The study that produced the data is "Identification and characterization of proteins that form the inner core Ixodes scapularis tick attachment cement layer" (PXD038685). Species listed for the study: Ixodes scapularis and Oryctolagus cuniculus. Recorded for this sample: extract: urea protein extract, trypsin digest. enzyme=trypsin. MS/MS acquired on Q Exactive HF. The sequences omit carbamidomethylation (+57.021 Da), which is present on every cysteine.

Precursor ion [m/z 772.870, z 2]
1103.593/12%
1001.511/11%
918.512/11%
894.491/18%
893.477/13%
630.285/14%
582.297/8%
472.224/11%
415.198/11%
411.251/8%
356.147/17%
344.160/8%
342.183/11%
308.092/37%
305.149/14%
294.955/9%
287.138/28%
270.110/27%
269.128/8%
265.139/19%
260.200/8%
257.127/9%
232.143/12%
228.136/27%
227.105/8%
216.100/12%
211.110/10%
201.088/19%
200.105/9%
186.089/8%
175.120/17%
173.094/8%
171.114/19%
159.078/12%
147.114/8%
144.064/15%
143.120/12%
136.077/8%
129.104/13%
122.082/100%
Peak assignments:
305.149 y3
228.136 b2
342.183 b3
159.078 y2-H2O
287.138 y3-H2O
415.198 y5-H2O
630.285 y7-H2O
211.110 b2-NH3
356.147 int. PEE
Top hit: LNNPEESISQGAQGT [low, 55%]
Observed mass: 1543.725 Da